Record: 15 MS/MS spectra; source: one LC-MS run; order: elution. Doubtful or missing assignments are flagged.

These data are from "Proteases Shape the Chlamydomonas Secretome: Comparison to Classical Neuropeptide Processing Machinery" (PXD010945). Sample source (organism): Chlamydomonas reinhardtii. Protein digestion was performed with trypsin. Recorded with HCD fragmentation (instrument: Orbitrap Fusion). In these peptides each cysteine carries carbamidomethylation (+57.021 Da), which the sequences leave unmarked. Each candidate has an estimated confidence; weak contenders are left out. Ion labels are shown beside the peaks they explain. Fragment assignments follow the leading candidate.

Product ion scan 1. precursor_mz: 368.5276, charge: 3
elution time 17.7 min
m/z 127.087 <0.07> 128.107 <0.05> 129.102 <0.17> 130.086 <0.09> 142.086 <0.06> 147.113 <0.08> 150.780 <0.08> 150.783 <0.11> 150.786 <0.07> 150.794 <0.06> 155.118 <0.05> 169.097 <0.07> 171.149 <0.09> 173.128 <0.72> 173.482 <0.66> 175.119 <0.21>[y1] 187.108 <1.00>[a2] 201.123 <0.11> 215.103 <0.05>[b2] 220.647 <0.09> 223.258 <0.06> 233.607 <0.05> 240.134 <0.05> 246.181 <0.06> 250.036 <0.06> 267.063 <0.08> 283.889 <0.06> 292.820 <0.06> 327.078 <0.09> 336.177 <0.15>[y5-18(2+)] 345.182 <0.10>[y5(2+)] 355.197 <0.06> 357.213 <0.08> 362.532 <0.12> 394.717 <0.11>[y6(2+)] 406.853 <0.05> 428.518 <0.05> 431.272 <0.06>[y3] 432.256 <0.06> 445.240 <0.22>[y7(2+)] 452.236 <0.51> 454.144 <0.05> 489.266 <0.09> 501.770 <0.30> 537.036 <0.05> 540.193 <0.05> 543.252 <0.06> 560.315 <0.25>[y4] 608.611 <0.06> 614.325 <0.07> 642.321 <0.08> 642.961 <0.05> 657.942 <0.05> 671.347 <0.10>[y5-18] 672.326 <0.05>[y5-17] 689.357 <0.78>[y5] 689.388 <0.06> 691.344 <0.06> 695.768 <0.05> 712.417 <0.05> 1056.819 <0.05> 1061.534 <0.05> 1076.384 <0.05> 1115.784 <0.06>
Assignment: DVTVEEQKR
Confidence: 99%
Precursor error: -0.8 ppm | Explained intensity: 36% | Backbone bonds with an ion: 6 of 8 | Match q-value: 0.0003 | Source protein: Chloroplast nucleosome assembly protein-like (cnapl, A2BCY1) | Species: Chlamydomonas reinhardtii

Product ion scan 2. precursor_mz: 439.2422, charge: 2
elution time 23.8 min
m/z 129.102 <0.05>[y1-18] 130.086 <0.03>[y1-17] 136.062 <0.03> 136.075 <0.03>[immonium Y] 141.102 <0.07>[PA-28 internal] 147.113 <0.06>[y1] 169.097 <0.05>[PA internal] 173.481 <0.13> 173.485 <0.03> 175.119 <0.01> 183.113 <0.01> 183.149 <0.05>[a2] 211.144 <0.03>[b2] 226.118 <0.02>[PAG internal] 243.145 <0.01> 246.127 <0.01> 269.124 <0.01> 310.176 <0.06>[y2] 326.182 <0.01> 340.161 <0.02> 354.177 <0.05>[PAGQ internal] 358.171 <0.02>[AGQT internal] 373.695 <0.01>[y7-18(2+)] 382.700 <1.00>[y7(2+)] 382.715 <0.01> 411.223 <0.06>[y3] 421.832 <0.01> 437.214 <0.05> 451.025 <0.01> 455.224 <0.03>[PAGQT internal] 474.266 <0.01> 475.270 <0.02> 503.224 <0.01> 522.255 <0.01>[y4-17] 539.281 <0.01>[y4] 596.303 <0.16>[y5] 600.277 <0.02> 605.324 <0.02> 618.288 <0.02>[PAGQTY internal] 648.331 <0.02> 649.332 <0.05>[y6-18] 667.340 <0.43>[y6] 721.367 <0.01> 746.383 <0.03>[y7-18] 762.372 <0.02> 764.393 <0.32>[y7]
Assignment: IPAGQTYK
Confidence: 99%
Precursor error: -0.8 ppm | Explained intensity: 85% | Backbone bonds with an ion: 7 of 7 | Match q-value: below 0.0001 | Source protein: 3-phosphoshikimate 1-carboxyvinyltransferase (CHLRE_03g181300v5, A8JH48) | Species: Chlamydomonas reinhardtii

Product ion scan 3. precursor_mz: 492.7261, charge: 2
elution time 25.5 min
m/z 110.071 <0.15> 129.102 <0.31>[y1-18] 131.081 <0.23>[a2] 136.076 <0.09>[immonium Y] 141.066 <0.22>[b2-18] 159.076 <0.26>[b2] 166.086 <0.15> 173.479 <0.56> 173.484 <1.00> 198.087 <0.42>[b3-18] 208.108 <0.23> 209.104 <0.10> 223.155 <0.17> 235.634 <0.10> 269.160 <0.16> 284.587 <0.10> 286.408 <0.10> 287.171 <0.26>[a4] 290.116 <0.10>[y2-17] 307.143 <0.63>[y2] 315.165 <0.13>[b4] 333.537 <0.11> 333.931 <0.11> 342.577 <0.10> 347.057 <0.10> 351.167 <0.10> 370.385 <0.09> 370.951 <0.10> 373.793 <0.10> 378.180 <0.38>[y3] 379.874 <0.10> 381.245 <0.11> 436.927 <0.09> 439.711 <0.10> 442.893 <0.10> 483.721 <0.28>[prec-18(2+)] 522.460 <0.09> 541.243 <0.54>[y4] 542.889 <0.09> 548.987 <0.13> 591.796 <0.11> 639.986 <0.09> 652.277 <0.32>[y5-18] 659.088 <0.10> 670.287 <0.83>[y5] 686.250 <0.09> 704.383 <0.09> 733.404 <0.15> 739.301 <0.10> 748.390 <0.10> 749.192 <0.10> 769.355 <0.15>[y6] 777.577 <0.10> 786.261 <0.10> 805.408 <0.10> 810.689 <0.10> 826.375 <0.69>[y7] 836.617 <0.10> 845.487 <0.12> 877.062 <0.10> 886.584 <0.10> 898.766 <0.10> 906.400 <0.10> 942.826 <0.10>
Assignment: GTGVEYACK
Confidence: 99%
Precursor error: -0.6 ppm | Explained intensity: 47% | Backbone bonds with an ion: 6 of 8 | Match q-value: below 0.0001 | Source protein: Gliding motility related CaM kinase (CHLRE_16g665364v5, Q6V8K6) | Species: Chlamydomonas reinhardtii

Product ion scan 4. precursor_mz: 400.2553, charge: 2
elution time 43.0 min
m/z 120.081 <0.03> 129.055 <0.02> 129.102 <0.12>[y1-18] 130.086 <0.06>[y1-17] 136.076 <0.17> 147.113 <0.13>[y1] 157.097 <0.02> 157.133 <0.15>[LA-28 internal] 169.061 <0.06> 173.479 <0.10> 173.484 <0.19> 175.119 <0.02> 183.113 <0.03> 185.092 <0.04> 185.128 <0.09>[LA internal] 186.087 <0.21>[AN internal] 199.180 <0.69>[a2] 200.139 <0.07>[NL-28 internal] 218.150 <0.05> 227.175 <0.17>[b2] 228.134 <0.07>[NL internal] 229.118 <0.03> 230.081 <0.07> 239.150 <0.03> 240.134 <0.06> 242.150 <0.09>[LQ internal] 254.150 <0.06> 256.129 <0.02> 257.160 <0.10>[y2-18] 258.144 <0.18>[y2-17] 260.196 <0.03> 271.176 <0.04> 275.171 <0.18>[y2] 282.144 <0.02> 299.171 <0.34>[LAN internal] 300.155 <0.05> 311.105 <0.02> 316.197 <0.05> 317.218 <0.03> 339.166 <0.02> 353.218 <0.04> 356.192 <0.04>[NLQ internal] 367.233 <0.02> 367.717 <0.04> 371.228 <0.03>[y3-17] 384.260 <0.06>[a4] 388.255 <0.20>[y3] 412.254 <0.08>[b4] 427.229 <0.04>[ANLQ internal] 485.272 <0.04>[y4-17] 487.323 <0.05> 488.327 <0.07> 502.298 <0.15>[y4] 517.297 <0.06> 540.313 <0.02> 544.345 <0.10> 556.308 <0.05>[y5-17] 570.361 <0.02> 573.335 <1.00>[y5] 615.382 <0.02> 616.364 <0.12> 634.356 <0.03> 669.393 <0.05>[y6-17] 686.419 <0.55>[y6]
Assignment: ILANLQK
Confidence: 90%
Precursor error: -0.4 ppm | Explained intensity: 73% | Backbone bonds with an ion: 6 of 6

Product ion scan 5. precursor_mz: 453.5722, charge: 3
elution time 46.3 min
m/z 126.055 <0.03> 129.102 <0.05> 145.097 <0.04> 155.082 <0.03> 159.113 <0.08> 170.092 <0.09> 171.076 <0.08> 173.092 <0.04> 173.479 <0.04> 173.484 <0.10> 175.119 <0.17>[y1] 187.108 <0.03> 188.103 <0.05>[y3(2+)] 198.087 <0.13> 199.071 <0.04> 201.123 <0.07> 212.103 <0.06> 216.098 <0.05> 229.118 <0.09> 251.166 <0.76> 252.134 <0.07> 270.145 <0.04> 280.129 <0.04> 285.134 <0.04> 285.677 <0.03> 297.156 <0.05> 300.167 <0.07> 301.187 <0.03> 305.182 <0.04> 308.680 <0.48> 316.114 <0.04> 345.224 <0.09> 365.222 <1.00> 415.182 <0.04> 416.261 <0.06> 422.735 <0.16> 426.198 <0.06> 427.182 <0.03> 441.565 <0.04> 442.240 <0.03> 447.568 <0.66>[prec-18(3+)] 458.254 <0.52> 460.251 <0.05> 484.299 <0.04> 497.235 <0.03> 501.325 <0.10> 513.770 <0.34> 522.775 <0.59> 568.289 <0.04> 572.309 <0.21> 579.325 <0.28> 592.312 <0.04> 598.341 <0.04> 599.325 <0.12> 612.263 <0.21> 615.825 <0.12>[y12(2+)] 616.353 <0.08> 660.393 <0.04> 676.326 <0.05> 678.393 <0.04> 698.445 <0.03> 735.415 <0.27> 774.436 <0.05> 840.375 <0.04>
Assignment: QAAAEKKGAEAER
Confidence: 55%

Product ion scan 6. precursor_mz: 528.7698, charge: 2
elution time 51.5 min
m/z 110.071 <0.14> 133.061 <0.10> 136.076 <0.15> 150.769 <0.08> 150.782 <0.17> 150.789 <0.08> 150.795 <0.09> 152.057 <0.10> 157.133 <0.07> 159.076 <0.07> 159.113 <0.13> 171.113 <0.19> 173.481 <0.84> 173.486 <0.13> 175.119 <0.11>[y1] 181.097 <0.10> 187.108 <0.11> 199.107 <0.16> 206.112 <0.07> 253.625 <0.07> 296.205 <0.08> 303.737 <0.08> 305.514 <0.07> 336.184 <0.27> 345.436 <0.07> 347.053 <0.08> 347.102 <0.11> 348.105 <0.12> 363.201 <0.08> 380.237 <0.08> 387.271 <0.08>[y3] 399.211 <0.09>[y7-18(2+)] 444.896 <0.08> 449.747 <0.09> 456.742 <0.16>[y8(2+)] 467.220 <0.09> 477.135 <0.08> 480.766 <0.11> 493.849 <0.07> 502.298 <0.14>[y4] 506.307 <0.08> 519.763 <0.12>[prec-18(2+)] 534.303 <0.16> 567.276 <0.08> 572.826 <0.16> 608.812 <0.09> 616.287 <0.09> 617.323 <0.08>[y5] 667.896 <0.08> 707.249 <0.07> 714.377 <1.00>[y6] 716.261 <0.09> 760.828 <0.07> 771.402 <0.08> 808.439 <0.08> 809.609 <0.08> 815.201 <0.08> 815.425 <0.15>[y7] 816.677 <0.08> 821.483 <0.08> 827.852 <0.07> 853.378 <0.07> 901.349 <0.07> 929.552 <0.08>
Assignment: SGPTPDDLVR
Confidence: 99%
Precursor error: +0.3 ppm | Explained intensity: 24% | Backbone bonds with an ion: 7 of 9 | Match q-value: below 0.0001 | Source protein: ARMET C-terminal domain-containing protein (CHLRE_13g570400v5, A0A2K3CZL8) | Species: Chlamydomonas reinhardtii

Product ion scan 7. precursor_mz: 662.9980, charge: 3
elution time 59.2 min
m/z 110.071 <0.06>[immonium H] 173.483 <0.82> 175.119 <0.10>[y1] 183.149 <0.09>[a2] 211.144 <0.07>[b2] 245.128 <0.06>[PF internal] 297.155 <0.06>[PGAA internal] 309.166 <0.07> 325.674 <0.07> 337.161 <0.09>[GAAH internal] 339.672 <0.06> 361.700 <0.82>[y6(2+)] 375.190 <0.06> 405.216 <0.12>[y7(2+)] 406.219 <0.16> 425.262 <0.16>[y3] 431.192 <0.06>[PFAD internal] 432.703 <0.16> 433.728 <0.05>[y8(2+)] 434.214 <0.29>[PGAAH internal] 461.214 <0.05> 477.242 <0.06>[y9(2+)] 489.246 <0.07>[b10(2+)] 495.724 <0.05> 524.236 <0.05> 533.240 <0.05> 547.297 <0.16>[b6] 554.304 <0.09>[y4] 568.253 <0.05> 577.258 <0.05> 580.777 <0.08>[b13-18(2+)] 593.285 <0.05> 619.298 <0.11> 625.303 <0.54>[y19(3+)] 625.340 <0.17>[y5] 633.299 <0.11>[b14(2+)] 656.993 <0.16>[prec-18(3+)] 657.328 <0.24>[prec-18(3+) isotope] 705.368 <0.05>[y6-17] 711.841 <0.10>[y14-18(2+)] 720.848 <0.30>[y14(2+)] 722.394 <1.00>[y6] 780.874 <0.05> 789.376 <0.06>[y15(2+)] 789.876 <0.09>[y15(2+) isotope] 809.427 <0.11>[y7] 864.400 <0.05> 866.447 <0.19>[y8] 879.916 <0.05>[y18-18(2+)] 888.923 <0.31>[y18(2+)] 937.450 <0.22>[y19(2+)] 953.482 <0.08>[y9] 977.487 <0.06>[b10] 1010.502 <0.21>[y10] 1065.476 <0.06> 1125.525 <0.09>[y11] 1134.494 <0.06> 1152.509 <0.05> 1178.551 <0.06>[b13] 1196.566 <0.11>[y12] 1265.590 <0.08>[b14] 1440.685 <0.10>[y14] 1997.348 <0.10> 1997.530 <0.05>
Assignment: LPGAAHPFADGSGSPAEHLR
Confidence: 99%
Precursor error: +0.7 ppm | Explained intensity: 75% | Backbone bonds with an ion: 15 of 19 | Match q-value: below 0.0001 | Source protein: L-ascorbate peroxidase (apx1, O49822) | Species: Chlamydomonas reinhardtii

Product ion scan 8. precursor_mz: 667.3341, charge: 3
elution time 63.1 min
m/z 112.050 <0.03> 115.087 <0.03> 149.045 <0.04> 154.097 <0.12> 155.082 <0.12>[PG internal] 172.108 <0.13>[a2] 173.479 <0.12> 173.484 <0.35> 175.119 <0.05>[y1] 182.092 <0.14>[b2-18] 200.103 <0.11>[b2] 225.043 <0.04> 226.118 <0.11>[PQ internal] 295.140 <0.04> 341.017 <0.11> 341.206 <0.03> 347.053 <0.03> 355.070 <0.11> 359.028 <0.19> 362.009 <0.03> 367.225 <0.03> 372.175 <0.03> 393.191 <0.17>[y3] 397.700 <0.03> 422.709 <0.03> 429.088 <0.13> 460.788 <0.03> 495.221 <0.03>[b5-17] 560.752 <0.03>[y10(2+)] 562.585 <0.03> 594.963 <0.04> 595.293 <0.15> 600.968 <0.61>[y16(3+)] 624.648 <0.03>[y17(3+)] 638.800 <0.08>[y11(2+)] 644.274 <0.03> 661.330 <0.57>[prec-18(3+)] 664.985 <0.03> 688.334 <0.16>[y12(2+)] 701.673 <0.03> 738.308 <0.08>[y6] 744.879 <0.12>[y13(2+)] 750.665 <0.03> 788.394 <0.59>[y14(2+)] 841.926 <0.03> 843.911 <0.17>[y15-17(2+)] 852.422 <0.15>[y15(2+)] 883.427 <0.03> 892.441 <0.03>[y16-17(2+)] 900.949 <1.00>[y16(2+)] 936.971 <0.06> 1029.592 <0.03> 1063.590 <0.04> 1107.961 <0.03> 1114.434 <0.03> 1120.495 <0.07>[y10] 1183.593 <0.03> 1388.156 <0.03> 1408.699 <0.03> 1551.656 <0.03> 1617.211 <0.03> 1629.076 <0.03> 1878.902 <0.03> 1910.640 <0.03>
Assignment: QAPQSLVRPGIDTEDSMR
Confidence: 99%
Precursor error: +0.6 ppm | Explained intensity: 66% | Backbone bonds with an ion: 11 of 17 | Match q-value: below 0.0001 | Source protein: coproporphyrinogen oxidase (Cpx1, Q9S7V1) | Species: Chlamydomonas reinhardtii

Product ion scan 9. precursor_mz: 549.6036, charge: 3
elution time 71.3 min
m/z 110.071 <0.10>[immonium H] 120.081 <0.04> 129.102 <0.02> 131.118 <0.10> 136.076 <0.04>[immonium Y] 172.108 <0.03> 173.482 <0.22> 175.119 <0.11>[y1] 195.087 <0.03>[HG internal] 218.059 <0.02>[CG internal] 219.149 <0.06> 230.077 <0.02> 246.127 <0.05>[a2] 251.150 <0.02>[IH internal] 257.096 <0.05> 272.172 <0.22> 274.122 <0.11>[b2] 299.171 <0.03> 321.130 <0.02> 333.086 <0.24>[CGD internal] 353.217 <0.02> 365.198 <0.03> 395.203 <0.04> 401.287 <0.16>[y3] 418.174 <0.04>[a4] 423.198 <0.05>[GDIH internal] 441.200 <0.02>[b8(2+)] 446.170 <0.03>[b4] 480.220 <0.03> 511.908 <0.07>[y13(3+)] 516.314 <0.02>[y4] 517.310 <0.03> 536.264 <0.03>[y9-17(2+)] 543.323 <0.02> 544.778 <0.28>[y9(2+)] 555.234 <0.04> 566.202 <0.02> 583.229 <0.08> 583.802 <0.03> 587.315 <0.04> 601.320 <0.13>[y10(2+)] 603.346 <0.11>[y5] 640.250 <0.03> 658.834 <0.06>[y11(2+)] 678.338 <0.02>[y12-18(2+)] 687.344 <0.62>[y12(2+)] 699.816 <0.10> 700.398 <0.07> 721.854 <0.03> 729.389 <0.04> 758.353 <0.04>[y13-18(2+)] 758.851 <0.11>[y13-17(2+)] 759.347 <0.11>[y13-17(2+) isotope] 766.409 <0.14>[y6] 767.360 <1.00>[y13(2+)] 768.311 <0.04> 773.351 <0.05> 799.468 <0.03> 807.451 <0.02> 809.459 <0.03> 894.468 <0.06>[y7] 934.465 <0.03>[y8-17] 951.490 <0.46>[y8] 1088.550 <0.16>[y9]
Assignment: ICGDIHGQYSDLLR
Confidence: 99%
Precursor error: +0.4 ppm | Explained intensity: 74% | Backbone bonds with an ion: 12 of 13 | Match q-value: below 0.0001 | Source protein: Serine/threonine-protein phosphatase (CHLRE_06g292550v5, Q9XGU3) | Species: Chlamydomonas reinhardtii
Likely co-fragmented peptide: QAVVISIDPR [z=2] - y2 272.172, b3 299.171, y5 587.315, y6 700.398, y7 799.468

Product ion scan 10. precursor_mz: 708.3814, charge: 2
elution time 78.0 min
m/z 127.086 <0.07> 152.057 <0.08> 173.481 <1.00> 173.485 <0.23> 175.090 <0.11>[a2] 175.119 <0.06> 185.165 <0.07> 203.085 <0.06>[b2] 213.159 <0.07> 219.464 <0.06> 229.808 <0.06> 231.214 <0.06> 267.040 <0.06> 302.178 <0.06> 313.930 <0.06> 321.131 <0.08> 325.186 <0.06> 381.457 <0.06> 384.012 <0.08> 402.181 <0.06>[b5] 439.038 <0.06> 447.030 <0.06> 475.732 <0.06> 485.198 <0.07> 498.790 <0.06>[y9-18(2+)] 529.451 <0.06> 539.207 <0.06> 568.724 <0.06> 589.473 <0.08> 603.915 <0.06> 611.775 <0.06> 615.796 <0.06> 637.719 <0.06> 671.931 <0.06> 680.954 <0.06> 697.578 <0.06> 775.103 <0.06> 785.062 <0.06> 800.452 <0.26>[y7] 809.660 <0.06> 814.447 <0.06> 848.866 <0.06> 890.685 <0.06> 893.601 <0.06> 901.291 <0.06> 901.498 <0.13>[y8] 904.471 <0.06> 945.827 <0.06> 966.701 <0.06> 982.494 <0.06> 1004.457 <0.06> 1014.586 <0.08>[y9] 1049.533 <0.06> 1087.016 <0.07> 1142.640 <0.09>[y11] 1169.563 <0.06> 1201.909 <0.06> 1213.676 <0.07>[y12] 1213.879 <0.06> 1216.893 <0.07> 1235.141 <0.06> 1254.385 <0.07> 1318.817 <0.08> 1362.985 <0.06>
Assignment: AMAGALTPQVLESK
Confidence: 90%
Precursor error: -0.5 ppm | Explained intensity: 17% | Backbone bonds with an ion: 5 of 13 | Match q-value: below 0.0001 | Source protein: N-carbamyl-L-amino acid amidohydrolase (CHLRE_06g276700v5, A0A2K3DNP5) | Species: Chlamydomonas reinhardtii

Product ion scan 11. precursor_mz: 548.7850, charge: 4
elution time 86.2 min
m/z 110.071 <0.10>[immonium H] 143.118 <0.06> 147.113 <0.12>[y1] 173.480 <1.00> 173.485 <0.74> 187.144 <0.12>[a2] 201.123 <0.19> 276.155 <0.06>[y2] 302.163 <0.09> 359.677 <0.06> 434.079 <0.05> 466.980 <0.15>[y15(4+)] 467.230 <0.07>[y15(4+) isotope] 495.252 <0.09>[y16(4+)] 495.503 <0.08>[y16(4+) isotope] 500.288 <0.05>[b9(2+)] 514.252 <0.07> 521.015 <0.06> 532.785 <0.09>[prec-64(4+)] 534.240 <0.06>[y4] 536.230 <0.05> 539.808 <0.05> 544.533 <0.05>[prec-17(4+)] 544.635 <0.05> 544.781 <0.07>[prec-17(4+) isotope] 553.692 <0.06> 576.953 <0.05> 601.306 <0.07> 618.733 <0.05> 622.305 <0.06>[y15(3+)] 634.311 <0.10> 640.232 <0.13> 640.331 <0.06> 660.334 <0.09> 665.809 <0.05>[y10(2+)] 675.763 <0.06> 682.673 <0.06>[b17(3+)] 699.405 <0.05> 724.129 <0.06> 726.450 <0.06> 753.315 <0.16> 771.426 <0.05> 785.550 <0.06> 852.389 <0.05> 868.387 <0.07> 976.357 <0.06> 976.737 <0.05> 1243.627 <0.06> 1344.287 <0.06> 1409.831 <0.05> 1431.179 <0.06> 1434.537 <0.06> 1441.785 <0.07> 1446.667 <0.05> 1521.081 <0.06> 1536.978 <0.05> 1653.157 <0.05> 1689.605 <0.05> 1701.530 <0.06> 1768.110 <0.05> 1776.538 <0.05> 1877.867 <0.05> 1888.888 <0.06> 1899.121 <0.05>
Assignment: LTLHGLVQHYVM(ox)LHEEEK
Confidence: 90%
Precursor error: +0.6 ppm | Explained intensity: 21% | Backbone bonds with an ion: 7 of 17 | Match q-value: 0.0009 | Source protein: RNA helicase (CHLRE_17g719000v5, A8JIJ1) | Species: Chlamydomonas reinhardtii

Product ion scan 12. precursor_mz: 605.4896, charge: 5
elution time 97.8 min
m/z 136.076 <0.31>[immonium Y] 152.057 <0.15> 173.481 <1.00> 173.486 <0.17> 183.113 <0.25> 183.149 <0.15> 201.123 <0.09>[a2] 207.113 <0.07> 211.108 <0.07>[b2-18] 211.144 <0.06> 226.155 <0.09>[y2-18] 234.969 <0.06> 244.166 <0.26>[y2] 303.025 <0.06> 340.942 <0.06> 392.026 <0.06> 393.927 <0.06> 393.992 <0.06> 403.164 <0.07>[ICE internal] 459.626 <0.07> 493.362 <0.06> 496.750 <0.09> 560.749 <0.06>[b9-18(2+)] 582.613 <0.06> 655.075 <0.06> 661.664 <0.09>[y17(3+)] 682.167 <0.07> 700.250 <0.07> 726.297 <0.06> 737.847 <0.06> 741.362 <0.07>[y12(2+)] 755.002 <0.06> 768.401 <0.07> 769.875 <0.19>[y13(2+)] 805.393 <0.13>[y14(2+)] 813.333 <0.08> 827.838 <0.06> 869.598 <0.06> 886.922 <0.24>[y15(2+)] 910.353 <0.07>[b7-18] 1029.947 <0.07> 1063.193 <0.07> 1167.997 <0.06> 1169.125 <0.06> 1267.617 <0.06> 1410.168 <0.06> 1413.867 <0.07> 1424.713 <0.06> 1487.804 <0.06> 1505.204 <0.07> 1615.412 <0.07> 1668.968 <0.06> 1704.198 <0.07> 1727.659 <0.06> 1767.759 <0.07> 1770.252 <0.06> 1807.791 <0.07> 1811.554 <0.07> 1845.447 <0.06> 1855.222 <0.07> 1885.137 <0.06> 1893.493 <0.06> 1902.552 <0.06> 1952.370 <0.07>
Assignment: EVSCWHEIPLYAGDGHLHYICEIPK
Confidence: 90%
Precursor error: +0.3 ppm | Explained intensity: 27% | Backbone bonds with an ion: 6 of 24 | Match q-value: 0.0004 | Source protein: Soluble inorganic pyrophosphatase 1, chloroplastic (ppa1, Q93Y52) | Species: Chlamydomonas reinhardtii

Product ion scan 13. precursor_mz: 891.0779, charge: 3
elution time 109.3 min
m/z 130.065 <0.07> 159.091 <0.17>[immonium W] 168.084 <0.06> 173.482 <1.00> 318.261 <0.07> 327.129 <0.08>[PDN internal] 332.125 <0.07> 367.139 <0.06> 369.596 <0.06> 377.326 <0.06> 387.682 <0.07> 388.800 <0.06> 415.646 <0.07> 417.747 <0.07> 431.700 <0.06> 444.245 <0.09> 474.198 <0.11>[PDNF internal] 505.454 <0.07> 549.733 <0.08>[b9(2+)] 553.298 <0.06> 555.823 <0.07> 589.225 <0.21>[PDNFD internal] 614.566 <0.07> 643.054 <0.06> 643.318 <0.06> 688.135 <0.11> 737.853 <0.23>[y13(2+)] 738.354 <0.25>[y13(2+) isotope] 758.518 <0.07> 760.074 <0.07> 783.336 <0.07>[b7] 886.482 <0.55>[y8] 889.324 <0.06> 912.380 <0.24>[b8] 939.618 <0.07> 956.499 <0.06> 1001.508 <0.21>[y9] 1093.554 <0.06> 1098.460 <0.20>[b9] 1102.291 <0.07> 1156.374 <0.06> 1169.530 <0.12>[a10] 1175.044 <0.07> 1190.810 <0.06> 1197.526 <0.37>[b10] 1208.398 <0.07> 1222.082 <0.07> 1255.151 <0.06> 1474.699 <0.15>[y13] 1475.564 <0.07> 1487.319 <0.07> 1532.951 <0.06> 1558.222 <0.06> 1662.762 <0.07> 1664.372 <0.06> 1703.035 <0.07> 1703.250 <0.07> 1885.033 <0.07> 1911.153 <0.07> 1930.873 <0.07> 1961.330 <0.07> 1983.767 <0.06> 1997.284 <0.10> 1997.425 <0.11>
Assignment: DRPNANDEWVPDNFDPAAVELMR
Confidence: 90%
Precursor error: -0.5 ppm | Explained intensity: 41% | Backbone bonds with an ion: 6 of 22 | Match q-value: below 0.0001 | Source protein: Glycerol-3-phosphate acyltransferase, chloroplastic (CHLRE_02g143000v5, A0A2K3E3Z9) | Species: Chlamydomonas reinhardtii

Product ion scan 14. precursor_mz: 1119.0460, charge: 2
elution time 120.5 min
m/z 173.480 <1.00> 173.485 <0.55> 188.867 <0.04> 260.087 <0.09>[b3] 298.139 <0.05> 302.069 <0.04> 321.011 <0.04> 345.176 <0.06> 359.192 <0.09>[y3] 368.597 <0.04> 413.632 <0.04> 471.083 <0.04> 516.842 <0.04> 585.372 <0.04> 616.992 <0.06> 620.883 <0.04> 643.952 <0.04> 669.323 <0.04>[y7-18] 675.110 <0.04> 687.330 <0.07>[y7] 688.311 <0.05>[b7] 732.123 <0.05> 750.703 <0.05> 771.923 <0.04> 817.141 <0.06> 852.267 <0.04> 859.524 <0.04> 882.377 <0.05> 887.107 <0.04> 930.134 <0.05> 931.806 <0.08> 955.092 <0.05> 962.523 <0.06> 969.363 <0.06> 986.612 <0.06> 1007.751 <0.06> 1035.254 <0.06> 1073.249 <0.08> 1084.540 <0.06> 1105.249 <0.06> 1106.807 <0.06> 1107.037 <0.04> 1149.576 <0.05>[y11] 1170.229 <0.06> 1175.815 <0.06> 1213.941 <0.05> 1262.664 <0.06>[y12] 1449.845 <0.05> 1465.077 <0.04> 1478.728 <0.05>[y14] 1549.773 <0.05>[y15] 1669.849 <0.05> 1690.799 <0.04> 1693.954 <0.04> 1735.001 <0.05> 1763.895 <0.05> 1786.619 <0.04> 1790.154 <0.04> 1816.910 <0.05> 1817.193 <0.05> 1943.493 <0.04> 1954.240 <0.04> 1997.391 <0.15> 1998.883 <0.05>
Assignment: SGDIDTVADTLSYLVEAGAPDK
Confidence: 90%
Precursor error: +1.2 ppm | Explained intensity: 11% | Backbone bonds with an ion: 7 of 21 | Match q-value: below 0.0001 | Source protein: Uncharacterized protein (CHLRE_16g682800v5, A0A2K3CUY2) | Species: Chlamydomonas reinhardtii

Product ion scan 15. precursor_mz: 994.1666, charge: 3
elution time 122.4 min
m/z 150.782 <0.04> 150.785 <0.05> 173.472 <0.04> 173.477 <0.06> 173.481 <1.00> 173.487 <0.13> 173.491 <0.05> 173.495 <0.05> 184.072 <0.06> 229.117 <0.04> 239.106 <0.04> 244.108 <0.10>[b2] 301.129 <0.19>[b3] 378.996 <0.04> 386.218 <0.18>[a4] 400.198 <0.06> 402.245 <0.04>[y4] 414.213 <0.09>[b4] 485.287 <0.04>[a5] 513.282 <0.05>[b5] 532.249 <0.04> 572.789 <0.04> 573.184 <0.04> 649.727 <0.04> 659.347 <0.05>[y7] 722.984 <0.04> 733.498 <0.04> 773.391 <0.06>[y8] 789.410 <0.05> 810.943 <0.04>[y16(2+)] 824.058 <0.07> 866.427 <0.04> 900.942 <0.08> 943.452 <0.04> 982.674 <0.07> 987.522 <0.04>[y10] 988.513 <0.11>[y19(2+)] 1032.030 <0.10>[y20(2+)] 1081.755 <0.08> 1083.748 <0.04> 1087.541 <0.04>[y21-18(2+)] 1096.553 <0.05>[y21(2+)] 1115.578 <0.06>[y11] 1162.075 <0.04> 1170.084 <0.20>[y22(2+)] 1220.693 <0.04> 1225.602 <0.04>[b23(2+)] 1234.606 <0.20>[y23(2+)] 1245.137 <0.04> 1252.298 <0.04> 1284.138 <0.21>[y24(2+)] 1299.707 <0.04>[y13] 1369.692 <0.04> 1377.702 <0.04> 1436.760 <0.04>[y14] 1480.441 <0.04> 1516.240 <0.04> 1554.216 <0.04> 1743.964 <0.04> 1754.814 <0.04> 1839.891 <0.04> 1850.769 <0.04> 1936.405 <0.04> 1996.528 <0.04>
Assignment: GWGIVEFESPEEALHAIQTLNGAELGGR
Confidence: 99%
Precursor error: +1.8 ppm | Explained intensity: 41% | Backbone bonds with an ion: 17 of 27 | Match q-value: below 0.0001 | Source protein: Gbp1p (GBP1, Q39568) | Species: Chlamydomonas reinhardtii